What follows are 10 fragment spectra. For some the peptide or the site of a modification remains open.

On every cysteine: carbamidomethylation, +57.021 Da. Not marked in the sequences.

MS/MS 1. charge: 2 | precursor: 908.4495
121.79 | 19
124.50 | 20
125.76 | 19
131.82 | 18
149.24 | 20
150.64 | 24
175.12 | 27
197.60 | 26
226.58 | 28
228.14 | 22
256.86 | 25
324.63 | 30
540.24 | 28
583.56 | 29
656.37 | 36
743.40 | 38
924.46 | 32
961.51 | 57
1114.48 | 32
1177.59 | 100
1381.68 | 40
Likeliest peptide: VSTFGFSEFASPEAALR, 90%
Annotated peaks:
  1177.59 y(11)
  961.51 y(9)
  1381.68 y(13)
  743.40 y(7)
  656.37 y(6)
  175.12 y(1)

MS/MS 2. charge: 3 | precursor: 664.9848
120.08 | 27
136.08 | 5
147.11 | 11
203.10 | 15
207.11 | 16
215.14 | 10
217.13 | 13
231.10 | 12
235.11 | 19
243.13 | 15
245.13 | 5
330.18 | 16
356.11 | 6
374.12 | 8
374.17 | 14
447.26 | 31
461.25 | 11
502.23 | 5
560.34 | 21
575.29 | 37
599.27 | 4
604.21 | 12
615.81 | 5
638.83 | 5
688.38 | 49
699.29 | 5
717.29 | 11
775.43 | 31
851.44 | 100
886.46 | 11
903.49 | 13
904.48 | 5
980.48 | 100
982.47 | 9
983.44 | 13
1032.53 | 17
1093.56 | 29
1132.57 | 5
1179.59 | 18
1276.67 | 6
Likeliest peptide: TEEDELPFEQSQITQAK, 99%
Annotated peaks:
  447.26 y(4)
  775.43 y(7)
  120.08 imm F
  560.34 y(5)
  1179.59 y(10)
  1032.53 y(9)
  203.10 a(2)
  374.17 internal-PFE
  903.49 y(8)
  231.10 b(2)
  604.21 b(5)
  886.46 y(8)-NH3
  147.11 y(1)
  717.29 b(6)
  374.12 internal-EED
  356.11 internal-EED-H2O
  502.23 internal-PFEQ
  638.83 y(11)++
  699.29 b(6)-H2O

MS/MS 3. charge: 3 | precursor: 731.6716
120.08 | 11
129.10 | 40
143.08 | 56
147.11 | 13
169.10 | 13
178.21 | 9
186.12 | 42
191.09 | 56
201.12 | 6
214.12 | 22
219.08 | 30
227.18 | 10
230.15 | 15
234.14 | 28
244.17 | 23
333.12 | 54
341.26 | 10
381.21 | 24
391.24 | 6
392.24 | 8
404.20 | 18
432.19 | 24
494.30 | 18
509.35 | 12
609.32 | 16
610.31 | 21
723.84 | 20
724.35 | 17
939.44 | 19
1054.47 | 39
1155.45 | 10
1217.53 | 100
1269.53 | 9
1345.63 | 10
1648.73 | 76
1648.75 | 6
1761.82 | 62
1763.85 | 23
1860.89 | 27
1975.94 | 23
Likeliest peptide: SMNVISDTKYDSQDDLFSK, 99%
Annotated peaks:
  1217.53 y(10)
  1648.73 y(14)
  1761.82 y(15)
  191.09 a(2)
  333.12 b(3)
  186.12 internal-NV-CO
  129.10 y(1)-H2O
  1054.47 y(9)
  219.08 b(2)
  234.14 y(2)
  1860.89 y(16)
  432.19 b(4)
  381.21 y(3)
  214.12 internal-NV
  723.84 y(12)++
  939.44 y(8)
  404.20 a(4)
  494.30 y(4)
  724.35 y(6)
  230.15 internal-TK
  147.11 y(1)
  120.08 imm F
  1345.63 y(11)
  201.12 internal-IS

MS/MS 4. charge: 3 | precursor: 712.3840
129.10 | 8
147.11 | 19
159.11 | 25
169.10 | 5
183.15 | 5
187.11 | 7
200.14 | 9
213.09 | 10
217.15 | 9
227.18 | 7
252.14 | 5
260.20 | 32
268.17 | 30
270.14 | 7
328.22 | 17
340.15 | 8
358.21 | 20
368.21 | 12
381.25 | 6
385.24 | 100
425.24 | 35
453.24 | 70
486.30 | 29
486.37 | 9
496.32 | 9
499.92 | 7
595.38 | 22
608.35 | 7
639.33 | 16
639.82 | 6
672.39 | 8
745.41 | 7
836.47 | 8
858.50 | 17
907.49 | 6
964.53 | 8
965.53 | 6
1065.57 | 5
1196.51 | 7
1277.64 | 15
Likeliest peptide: SVTSKLEIPDTGADIIHPNK, 99%
Annotated peaks:
  159.11 a(2)
  358.21 y(3)
  147.11 y(1)
  858.50 b(8)
  639.33 y(12)++
  1277.64 y(12)
  836.47 y(7)
  964.53 y(9)
  129.10 y(1)-H2O
  745.41 b(7)
  270.14 b(3)-H2O
  187.11 b(2)
  608.35 y(5)
  907.49 y(8)
  1065.57 y(10)
  169.10 b(2)-H2O

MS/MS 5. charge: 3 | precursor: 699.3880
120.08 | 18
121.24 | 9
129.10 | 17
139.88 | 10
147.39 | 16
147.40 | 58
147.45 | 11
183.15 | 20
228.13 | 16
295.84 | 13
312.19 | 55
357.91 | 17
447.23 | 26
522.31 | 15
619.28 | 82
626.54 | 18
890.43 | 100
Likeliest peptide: INQGLLALGNVISALGDGTNR, 60%
Annotated peaks:
  890.43 y(9)
  619.28 y(6)
  447.23 y(4)
  228.13 b(2)

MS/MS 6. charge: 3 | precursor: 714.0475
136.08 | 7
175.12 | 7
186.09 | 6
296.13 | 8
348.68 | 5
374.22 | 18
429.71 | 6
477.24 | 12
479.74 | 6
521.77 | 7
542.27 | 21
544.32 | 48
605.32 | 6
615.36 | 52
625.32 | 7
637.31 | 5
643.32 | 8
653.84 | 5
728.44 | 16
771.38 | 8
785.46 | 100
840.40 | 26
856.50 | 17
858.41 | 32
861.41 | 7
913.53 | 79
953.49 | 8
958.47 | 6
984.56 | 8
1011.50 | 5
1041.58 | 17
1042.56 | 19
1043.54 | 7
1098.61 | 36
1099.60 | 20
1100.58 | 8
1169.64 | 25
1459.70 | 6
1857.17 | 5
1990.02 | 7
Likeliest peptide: SHAFVTAGSLAGGAGAGLAGLGAAR, 99%
Annotated peaks:
  785.46 y(9)
  913.53 y(11)
  615.36 y(7)
  544.32 y(6)
  1098.61 y(14)
  858.41 b(9)
  840.40 b(9)-H2O
  1169.64 y(15)
  542.27 b(5)
  374.22 y(4)
  856.50 y(10)
  1041.58 y(13)
  728.44 y(8)
  477.24 b(10)-H2O++
  984.56 y(12)
  953.49 b(10)-H2O
  643.32 b(6)
  296.13 b(3)
  771.38 b(8)
  521.77 b(11)++
  625.32 b(6)-H2O
  175.12 y(1)
  429.71 b(9)++
  186.09 internal-AGG
  348.68 b(7)-H2O++

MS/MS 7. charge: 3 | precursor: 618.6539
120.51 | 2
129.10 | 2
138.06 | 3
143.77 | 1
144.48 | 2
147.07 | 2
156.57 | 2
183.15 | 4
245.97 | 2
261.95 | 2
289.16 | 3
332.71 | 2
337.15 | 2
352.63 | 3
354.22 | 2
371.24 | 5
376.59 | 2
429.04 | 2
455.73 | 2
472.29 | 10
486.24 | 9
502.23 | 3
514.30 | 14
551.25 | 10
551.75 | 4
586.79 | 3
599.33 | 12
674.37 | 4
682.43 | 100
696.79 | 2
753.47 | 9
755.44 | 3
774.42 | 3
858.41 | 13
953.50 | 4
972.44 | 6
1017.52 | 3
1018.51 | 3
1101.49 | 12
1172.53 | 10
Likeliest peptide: RNSQIGSDNEAPITPVR, 99%
Annotated peaks:
  682.43 y(6)
  858.41 b(8)
  599.33 b(5)
  1101.49 b(10)
  472.29 y(4)
  551.25 b(10)++
  1172.53 b(11)
  486.24 b(4)
  753.47 y(7)
  972.44 b(9)
  371.24 y(3)
  332.71 y(6)-H2O++
  354.22 y(3)-NH3

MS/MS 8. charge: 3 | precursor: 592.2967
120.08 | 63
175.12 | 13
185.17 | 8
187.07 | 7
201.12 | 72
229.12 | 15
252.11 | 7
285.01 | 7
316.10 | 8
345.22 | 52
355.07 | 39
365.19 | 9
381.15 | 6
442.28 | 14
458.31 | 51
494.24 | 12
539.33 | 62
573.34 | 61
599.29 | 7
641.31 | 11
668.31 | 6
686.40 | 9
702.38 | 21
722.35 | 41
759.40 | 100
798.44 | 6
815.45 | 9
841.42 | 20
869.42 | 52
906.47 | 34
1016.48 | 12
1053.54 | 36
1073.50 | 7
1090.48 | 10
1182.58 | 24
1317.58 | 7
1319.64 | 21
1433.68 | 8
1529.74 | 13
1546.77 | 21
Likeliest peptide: DLLNHEFFGEDIGLR, 99%
Annotated peaks:
  759.40 y(7)
  201.12 a(2)
  120.08 imm F
  573.34 y(5)
  345.22 y(3)
  869.42 b(7)
  458.31 y(4)
  722.35 b(6)
  1053.54 y(9)
  906.47 y(8)
  1182.58 y(10)
  1319.64 y(11)
  1546.77 y(13)
  702.38 y(6)
  841.42 a(7)
  229.12 b(2)
  175.12 y(1)
  1529.74 y(13)-NH3
  494.24 internal-LNHE
  1016.48 b(8)
  365.19 internal-LNH
  1433.68 y(12)
  1073.50 b(9)
  252.11 internal-NH
  1317.58 b(11)
  187.07 internal-GE
  381.15 internal-NHE

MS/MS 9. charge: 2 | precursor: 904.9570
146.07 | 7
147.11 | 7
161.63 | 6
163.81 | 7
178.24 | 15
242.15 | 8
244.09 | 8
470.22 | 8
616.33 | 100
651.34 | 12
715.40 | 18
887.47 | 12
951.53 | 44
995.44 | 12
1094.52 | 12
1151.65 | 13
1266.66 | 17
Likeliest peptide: EADQVDTVHVVPESGVK, 90%
Annotated peaks:
  616.33 y(6)
  951.53 y(9)
  715.40 y(7)
  1266.66 y(12)
  1151.65 y(11)
  1094.52 b(10)
  995.44 b(9)
  470.22 internal-PESGV
  147.11 y(1)

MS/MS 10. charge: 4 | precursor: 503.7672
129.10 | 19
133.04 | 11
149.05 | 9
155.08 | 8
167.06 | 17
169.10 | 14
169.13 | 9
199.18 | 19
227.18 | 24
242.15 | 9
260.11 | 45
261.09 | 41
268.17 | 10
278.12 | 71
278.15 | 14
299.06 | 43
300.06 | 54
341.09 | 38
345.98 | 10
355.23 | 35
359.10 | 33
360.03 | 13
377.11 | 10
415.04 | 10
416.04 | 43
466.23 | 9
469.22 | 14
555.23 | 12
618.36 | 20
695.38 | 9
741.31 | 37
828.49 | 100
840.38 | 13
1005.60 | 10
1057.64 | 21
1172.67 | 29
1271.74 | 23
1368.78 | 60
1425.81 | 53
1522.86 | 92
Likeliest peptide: ESCLPGPVDTKPIISDRK, 99%
Annotated peaks:
  828.49 y(7)
  1522.86 y(14)
  1368.78 y(12)
  1425.81 y(13)
  359.10 b(3)-H2O
  1172.67 y(10)
  227.18 internal-II
  1271.74 y(11)
  1057.64 y(9)
  618.36 y(5)
  129.10 y(1)-H2O
  199.18 internal-II-CO
  169.10 y(4)+++
  840.38 b(8)
  133.04 imm C(cam)
  268.17 internal-LPG
  377.11 b(3)
  466.23 internal-PGPVD
  155.08 internal-PG

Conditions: Species listed for the study: Spodoptera frugiperda and Trichoplusia ni. Proteolysis was carried out with trypsin. Fragment peaks have been charge-reduced to 1+ wherever their charge could be determined.